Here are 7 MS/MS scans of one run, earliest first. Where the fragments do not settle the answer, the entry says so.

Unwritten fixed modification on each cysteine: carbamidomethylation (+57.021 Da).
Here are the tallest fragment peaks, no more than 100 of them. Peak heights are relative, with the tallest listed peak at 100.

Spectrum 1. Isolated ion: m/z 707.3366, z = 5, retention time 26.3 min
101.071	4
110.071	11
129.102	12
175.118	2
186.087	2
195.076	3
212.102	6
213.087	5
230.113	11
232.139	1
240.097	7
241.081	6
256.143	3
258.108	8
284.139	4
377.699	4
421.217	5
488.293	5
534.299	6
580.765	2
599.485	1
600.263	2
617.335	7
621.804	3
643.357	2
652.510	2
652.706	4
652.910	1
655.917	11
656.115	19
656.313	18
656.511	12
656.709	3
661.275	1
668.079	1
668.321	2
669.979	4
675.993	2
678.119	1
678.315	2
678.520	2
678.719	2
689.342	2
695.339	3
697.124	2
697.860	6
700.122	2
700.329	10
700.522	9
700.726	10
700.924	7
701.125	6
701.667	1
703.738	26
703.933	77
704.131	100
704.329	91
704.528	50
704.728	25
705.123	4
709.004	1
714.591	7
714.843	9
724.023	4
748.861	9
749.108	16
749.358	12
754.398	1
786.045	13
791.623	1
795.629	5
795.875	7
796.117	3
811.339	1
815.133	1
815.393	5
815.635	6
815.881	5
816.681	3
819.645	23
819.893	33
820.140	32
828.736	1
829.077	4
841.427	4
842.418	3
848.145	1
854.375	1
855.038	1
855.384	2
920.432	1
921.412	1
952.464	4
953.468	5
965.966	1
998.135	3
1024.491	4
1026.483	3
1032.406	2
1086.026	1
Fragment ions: 101.071 (a1); 110.071 (imm. H); 175.118 (y1); 230.113 (a2); 232.139 (y2); 240.097 (b2-H2O); 241.081 (b2-NH3); 258.108 (b2); 377.699 (y6^2+); 421.217 (y7^2+); 488.293 (y4); 534.299 (y9^2+); 580.765 (b10-NH3^2+); 617.335 (y5); 655.917 (y29^5+); 656.115 (y29^5+ 13C); 656.313 (y29^5+ 13C2); 656.511 (y29^5+ 13C3); 661.275 (b5-NH3); 703.738 (precursor-H2O^5+); 703.933 (precursor-NH3^5+); 704.131 (precursor-NH3^5+ 13C); 704.329 (precursor-NH3^5+ 13C2); 704.528 (precursor-NH3^5+ 13C3); 724.023 (y19^3+); 754.398 (y6); 786.045 (y21^3+); 828.736 (y22^3+); 841.427 (y7); 952.464 (y26^3+); 998.135 (y27^3+); 1032.406 (b9-NH3)
Putative peptide: QEPWHGENAKGESGQSTNREQDLLSHEQKGR
Certainty: 90%
Modifications: none | Monoisotopic mass: 3531.6475 Da | Species: Homo sapiens

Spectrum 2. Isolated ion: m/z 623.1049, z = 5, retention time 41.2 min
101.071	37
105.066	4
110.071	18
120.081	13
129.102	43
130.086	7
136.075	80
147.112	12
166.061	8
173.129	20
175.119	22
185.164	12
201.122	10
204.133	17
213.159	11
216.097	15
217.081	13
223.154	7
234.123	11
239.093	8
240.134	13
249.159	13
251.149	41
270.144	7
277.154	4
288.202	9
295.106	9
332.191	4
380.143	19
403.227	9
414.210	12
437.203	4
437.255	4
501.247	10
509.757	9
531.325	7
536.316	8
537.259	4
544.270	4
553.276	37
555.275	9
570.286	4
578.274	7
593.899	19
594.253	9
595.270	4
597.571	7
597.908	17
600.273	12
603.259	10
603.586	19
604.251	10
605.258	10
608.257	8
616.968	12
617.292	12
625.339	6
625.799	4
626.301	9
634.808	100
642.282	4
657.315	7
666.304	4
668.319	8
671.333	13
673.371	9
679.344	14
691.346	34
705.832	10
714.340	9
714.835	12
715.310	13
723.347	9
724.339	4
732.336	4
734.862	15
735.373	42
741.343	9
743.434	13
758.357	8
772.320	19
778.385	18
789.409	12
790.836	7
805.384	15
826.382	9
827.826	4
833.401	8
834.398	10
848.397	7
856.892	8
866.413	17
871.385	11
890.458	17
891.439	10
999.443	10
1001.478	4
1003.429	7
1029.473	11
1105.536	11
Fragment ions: 101.071 (imm. Q); 110.071 (imm. H); 129.102 (y1-H2O); 130.086 (y1-NH3); 136.075 (imm. Y); 147.112 (y1); 173.129 (internal SI-CO); 201.122 (internal SI); 204.133 (y2); 216.097 (internal SQ); 223.154 (a2); 249.159 (internal IY-CO); 251.149 (b2); 277.154 (internal IY); 332.191 (y3); 403.227 (y4); 414.210 (b3); 501.247 (y9-NH3^2+); 509.757 (y9^2+); 531.325 (y5); 544.270 (y10-H2O^2+); 553.276 (y10^2+); 555.275 (b10-H2O^2+); 600.273 (b5); 625.799 (y11-H2O^2+); 626.301 (y11-NH3^2+); 634.808 (y11^2+); 671.333 (b12^2+); 691.346 (y12^2+); 705.832 (b13-H2O^2+); 714.835 (b13^2+); 715.310 (b6); 734.862 (y13^2+); 741.343 (b20^3+); 772.320 (b7); 778.385 (y14^2+); 789.409 (y7); 833.401 (y15-H2O^2+); 856.892 (b16-H2O^2+); 871.385 (b8); 890.458 (y8); 999.443 (b9); 1001.478 (y9-NH3); 1105.536 (y10)
Putative peptide: LHYGEN[+0.9840]GVQKDVSQSSIYSQTEEKAQGK
Certainty: 99%
Modifications: deamidation on N6 | Monoisotopic mass: 3110.4793 Da | Species: Homo sapiens

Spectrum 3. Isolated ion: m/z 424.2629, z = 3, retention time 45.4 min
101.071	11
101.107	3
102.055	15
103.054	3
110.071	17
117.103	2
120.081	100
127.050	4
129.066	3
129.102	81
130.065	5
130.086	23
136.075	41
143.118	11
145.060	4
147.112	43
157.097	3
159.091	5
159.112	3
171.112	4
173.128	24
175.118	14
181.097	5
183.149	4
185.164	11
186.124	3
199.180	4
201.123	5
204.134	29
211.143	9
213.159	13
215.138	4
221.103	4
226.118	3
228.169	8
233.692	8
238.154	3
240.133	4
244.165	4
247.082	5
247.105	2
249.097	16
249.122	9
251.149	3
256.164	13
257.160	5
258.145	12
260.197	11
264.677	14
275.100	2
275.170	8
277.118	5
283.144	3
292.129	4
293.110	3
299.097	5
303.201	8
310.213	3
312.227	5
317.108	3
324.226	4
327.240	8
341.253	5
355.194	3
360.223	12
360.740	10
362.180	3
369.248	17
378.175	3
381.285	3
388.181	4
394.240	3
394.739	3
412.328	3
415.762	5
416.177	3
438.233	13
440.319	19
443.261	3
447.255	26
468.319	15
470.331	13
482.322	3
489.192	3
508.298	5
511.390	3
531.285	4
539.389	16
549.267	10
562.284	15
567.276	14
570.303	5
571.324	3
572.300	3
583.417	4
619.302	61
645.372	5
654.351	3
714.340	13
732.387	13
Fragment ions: 101.107 (imm. K); 129.102 (y1-H2O); 130.086 (y1-NH3); 147.112 (y1); 186.124 (y2-H2O); 204.134 (y2); 211.143 (b2-NH3); 228.169 (b2); 303.201 (y3); 310.213 (b3-NH3); 312.227 (internal VLV); 317.108 (internal GDSG); 327.240 (b3); 341.253 (internal KVL); 360.223 (y4); 412.328 (a4); 440.319 (b4); 447.255 (y5); 539.389 (b5); 562.284 (y6); 619.302 (y7); 732.387 (y8)
Putative peptide: VKVLVLGDSGVGK
Certainty: 99%
Modifications: none | Monoisotopic mass: 1269.7656 Da | Species: Homo sapiens

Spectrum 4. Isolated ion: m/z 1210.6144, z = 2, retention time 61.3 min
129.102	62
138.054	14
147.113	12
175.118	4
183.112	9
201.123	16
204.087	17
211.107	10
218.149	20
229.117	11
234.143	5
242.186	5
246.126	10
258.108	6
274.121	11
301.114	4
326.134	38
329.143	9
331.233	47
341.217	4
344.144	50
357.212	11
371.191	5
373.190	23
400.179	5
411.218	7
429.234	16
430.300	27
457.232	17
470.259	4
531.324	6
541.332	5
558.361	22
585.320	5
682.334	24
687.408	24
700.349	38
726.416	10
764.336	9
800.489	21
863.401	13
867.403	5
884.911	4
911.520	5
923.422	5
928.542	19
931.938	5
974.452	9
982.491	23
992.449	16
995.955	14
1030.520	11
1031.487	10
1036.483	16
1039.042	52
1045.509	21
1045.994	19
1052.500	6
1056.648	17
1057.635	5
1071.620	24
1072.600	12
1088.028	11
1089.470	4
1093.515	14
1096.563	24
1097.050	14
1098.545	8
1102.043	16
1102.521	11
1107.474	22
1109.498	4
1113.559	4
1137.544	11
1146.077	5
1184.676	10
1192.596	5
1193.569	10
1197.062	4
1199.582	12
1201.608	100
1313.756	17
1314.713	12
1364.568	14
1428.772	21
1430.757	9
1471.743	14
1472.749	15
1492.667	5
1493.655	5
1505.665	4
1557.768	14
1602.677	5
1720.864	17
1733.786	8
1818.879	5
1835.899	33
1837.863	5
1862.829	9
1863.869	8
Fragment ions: 129.102 (y1-H2O); 147.113 (y1); 201.123 (a2); 211.107 (b2-H2O); 218.149 (y2); 229.117 (b2); 242.186 (internal LK); 258.108 (internal Q[+0.9840]Q); 326.134 (b3-H2O); 331.233 (y3); 341.217 (internal QVI); 344.144 (b3); 357.212 (internal DLK); 371.191 (internal QLE); 429.234 (a4); 430.300 (y4); 457.232 (b4); 470.259 (internal LEQV); 541.332 (y5-NH3); 558.361 (y5); 585.320 (b5); 682.334 (b6-H2O); 687.408 (y6); 700.349 (b6); 800.489 (y7); 863.401 (b7); 867.403 (b14^2+); 911.520 (y8-NH3); 923.422 (b15-NH3^2+); 928.542 (y8); 931.938 (b15^2+); 974.452 (b8-H2O); 982.491 (y16^2+); 992.449 (b8); 995.955 (b16^2+); 1030.520 (y17-NH3^2+); 1036.483 (b17-H2O^2+); 1039.042 (y17^2+); 1045.509 (b17^2+); 1056.648 (y9); 1088.028 (y18-NH3^2+); 1089.470 (b9-H2O); 1093.515 (b18-NH3^2+); 1096.563 (y18^2+); 1102.043 (b18^2+); 1107.474 (b9); 1137.544 (b19^2+); 1146.077 (y19^2+); 1184.676 (y10); 1201.608 (precursor-H2O^2+); 1313.756 (y11); 1364.568 (b11); 1428.772 (y12); 1492.667 (b12); 1720.864 (y14); 1818.879 (y15-NH3); 1835.899 (y15); 1862.829 (b15)
Putative peptide: EVDLKDYEDQ[+0.9840]QKQLEQVIAK
Certainty: 70%
Other candidates: EVDLKDYEDQQ[+0.9840]KQLEQVIAK [30%]
Too few site-determining ions to place the modification firmly.
Species: Homo sapiens

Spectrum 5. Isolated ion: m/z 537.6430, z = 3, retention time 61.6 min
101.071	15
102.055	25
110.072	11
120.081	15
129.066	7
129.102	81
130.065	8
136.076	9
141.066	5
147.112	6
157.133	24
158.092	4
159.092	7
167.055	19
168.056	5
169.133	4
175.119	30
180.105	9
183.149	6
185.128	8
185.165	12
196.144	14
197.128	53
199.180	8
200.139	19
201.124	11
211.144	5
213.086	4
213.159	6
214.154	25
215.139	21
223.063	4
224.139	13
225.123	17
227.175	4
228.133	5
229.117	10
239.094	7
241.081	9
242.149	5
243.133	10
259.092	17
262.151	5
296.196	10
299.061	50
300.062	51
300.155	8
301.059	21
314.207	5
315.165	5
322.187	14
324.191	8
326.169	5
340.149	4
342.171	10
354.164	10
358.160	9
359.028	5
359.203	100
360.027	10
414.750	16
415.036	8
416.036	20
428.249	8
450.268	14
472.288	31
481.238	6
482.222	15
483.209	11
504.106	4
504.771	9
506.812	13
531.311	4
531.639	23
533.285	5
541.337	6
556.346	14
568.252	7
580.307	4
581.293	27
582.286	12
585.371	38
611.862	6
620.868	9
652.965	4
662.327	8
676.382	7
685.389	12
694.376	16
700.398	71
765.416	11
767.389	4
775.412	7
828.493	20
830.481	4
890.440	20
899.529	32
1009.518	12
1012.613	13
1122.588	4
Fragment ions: 101.071 (a1); 102.055 (imm. E); 157.133 (internal IA-CO); 158.092 (y1-NH3); 175.119 (y1); 180.105 (y3^2+); 183.149 (internal LP-CO); 185.128 (internal IA); 185.165 (internal VI-CO); 199.180 (internal LL-CO); 200.139 (internal AK); 201.124 (internal Q[+0.9840]V-CO); 211.144 (internal LP); 213.159 (internal VI); 214.154 (a2); 215.139 (internal LE-CO); 224.139 (b2-H2O); 225.123 (b2-NH3); 227.175 (internal LL); 228.133 (y4-NH3^2+); 229.117 (internal Q[+0.9840]V); 241.081 (internal EQ[+0.9840]-H2O); 242.149 (b2); 243.133 (internal LE); 259.092 (internal EQ[+0.9840]); 262.151 (y2); 315.165 (internal AKD); 340.149 (internal EQ[+0.9840]V-H2O); 354.164 (b3-NH3); 358.160 (internal EQ[+0.9840]V); 359.203 (y3); 414.750 (y7^2+); 428.249 (internal IAKD); 450.268 (y8^2+); 472.288 (y4); 482.222 (b4-H2O); 483.209 (b4-NH3); 504.771 (b9-H2O^2+); 506.812 (y9^2+); 531.639 (precursor-H2O^3+); 556.346 (y10^2+); 581.293 (b5-H2O); 585.371 (y5); 611.862 (y11-H2O^2+); 620.868 (y11^2+); 676.382 (y12-H2O^2+); 685.389 (y12^2+); 694.376 (b6-H2O); 700.398 (y6); 765.416 (b7-H2O); 828.493 (y7); 899.529 (y8); 1009.518 (b9-NH3); 1012.613 (y9)
Putative peptide: QLEQ[+0.9840]VIAKDLLPSR
Certainty: 99%
Modifications: deamidation on Q4 | Monoisotopic mass: 1609.9039 Da | Species: Homo sapiens

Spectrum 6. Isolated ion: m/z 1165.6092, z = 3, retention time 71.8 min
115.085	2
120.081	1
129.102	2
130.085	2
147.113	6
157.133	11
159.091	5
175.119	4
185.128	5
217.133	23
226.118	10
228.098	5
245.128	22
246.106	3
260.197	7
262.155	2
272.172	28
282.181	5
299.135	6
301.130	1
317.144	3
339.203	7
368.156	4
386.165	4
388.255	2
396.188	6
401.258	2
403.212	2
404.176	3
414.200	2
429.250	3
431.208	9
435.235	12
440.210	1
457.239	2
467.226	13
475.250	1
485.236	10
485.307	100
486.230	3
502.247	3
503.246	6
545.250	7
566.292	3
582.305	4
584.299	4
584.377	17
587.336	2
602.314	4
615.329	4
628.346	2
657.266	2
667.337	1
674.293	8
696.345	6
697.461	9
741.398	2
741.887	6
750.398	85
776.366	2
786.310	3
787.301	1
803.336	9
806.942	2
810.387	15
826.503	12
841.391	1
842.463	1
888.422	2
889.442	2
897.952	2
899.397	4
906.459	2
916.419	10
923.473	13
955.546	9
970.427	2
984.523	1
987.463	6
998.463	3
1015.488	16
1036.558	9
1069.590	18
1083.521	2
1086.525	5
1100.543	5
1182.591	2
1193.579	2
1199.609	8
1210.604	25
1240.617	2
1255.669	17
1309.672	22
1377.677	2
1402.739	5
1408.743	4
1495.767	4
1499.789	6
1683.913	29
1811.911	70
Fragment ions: 120.081 (imm. F); 129.102 (y1-H2O); 130.085 (y1-NH3); 147.113 (y1); 157.133 (internal IA-CO); 159.091 (imm. W); 185.128 (internal IA); 217.133 (internal PF-CO); 226.118 (internal PQ); 245.128 (internal PF); 260.197 (y2); 282.181 (internal ALP); 299.135 (a3); 301.130 (internal WN); 339.203 (internal PQI); 388.255 (y3); 429.250 (internal ALPF); 431.208 (internal PFW); 440.210 (b4); 485.307 (y4); 545.250 (internal PFWN); 584.377 (y5); 674.293 (internal PFWNE); 697.461 (y6); 741.398 (y12-H2O^2+); 741.887 (y12-NH3^2+); 750.398 (y12^2+); 803.336 (internal PFWNEE); 806.942 (y13^2+); 826.503 (y7); 842.463 (y14^2+); 906.459 (b16^2+); 955.546 (y8); 1069.590 (y9); 1255.669 (y10); 1402.739 (y11); 1499.789 (y12); 1683.913 (y14); 1811.911 (b16)
Putative peptide: [+43.0058]-PGELPTCESLKDTIARALPFWNEEIVPQIK
Certainty: 98%
Modifications: carbamylation on the N-terminus | Monoisotopic mass: 3493.7915 Da | Species: Homo sapiens

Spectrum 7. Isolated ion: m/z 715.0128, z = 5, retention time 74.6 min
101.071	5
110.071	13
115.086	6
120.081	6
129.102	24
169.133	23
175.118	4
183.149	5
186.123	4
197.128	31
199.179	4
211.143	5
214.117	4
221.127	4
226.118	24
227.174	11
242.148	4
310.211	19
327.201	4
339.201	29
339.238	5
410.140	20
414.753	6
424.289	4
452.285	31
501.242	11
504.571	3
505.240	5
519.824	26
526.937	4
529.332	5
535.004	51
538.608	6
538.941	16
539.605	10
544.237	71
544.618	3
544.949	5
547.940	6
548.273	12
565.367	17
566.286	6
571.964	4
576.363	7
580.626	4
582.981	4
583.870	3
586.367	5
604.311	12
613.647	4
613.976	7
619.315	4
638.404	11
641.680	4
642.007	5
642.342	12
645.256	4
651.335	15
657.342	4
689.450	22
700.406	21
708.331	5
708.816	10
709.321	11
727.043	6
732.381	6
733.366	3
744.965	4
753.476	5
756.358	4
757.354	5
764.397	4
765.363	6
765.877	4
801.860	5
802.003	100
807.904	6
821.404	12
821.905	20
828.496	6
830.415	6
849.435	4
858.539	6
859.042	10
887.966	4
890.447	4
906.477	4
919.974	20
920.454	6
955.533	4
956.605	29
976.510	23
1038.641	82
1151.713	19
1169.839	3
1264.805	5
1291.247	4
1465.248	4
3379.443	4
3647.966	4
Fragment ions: 101.071 (a1); 110.071 (imm. H); 169.133 (internal PV-CO); 175.118 (y1); 183.149 (internal LP-CO); 197.128 (internal PV); 199.179 (internal IL-CO); 211.143 (internal LP); 226.118 (internal PQ); 227.174 (internal IL); 242.148 (internal QL); 310.211 (internal LPV); 339.201 (internal LPQ); 339.238 (internal PIK); 414.753 (y7^2+); 452.285 (internal LPQL); 519.824 (y9^2+); 535.004 (y14^3+); 565.367 (internal PQLII); 576.363 (y10^2+); 586.367 (y5); 619.315 (b17^3+); 689.450 (y12^2+); 700.406 (y6); 708.331 (b13-H2O^2+); 708.816 (b13-NH3^2+); 709.321 (b13-NH3^2+ 13C); 744.965 (y13-NH3^2+); 753.476 (y13^2+); 765.363 (b14-NH3^2+); 802.003 (y14^2+); 821.404 (b15-H2O^2+); 821.905 (b15-NH3^2+); 828.496 (y7); 830.415 (b15^2+); 858.539 (y15^2+); 859.042 (y15^2+ 13C); 956.605 (y17^2+); 976.510 (b18-NH3^2+); 1038.641 (y9); 1151.713 (y10); 1264.805 (y11)
Putative peptide: QGIHDM[+15.9949]LEHGGNKILPVLPQLIIPIKNALNLR
Certainty: 90%
Modifications: oxidation on M6 | Monoisotopic mass: 3570.0232 Da | Species: Homo sapiens

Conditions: Organism of origin: Homo sapiens. Part of the Human Proteome Project chromosome-centric effort to find missing proteins in ejaculated human spermatozoa. Sperm proteins were fractionated and analysed by shotgun LC-MS/MS, with candidate missing proteins validated by targeted LC-SRM and antibody-based methods. Protease for the digest: trypsin. MS2 fragmentation method: HCD.